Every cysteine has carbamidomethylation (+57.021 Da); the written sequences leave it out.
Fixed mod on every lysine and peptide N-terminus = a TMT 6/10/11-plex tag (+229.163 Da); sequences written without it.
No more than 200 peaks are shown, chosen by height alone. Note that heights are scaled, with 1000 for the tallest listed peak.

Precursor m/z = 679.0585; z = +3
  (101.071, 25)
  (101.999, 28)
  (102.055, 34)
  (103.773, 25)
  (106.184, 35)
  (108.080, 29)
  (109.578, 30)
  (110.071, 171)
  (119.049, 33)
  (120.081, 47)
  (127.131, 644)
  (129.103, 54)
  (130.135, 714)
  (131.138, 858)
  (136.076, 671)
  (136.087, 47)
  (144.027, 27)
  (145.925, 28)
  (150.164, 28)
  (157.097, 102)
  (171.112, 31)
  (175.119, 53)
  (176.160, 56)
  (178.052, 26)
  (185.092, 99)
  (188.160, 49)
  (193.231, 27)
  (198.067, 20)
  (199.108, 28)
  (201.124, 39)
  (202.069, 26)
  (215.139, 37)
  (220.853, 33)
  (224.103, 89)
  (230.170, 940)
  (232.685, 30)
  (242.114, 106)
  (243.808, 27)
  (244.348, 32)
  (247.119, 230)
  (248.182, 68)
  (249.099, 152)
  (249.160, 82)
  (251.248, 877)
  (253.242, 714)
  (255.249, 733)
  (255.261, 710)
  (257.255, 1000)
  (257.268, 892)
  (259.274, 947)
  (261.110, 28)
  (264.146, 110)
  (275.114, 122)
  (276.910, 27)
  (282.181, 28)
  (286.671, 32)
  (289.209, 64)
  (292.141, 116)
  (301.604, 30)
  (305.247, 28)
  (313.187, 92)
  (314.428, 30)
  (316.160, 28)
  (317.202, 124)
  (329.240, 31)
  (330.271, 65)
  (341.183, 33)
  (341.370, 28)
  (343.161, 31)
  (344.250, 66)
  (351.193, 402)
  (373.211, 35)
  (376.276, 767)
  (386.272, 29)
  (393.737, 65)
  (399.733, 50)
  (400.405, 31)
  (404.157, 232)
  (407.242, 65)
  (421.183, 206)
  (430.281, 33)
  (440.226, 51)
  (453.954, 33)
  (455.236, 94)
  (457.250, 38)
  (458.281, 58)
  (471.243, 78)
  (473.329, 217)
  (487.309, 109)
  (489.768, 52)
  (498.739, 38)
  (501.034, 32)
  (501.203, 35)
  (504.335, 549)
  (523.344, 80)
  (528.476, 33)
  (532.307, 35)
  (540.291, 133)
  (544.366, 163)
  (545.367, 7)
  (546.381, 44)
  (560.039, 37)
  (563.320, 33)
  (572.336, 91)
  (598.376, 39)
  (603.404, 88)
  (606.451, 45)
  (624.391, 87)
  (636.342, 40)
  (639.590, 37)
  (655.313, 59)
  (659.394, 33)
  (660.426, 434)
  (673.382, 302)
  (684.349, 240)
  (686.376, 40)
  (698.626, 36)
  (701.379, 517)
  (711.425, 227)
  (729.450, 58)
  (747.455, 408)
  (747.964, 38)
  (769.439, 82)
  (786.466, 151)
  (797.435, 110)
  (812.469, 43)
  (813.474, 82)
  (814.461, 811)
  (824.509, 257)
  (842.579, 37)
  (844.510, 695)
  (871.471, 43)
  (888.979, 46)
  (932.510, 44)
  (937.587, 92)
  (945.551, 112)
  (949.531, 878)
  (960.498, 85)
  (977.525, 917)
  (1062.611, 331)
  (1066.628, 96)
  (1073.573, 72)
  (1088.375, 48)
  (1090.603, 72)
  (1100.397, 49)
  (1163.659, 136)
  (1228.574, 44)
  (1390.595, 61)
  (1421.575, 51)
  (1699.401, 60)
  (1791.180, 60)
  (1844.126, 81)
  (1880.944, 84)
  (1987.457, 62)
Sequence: RGEEIYITPSGVQK
Confidence: 99%
Close rivals: none
Monoisotopic mass: 2034.1515 Da; Intensity explained: 49%; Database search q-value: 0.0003; Protein match: Methylthioribulose-1-phosphate dehydratase (MGAL_10B056866, A0A8B6D6Q3); Precursor neutral mass: 2034.154 Da
Peak labels: 376.276 y1+, 504.335 y2+, 603.404 y3+, 660.426 y4+, 747.455 y5+, 844.510 y6+, 945.551 y7+, 386.272 b1+, 572.336 b3+, 286.671 b3++, 701.379 b4+, 351.193 b4++, 814.461 b5+, 977.525 b6+, 1090.603 b7+, 487.309 y2-NH3+, 729.450 y5-H2O+, 684.349 b4-NH3+, 797.435 b5-NH3+, 960.498 b6-NH3+, 1073.573 b7-NH3+, 636.342 b9-NH3++, 786.466 a5+, 949.531 a6+, 1062.611 a7+, 673.382 p-NH3+++, 224.103 PSG-H2O internal, 242.114 PSG internal, 341.183 PSGV internal, 343.161 TPSG internal, 101.071 Imm-Q, 102.055 Imm-E, 136.076 Imm-Y, 230.170 intact tag, 127.131 reporter ion, 130.135 reporter ion, 131.138 reporter ion

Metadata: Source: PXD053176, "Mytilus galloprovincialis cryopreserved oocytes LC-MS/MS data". The sample under study is from Mytilus galloprovincialis. The study tests how two cryoprotectants, dimethyl sulfoxide and ethylene glycol, affect Mediterranean mussel oocytes, either alone with flash freezing or followed by monitored slow freezing, against seawater controls. Oocytes from four females were split into five treatments. The 20 samples were TMT-labelled and pooled, so each run holds a mix of conditions. The sample: material: oocytes; multiplexed conditions: seawater control, DMSO 1.5 M, ethylene glycol 1.5 M, each cryoprotectant with flash freezing or monitored slow freezing; fraction: 4. The enzyme used for digestion was trypsin. Instrument for these spectra: LTQ Orbitrap Elite.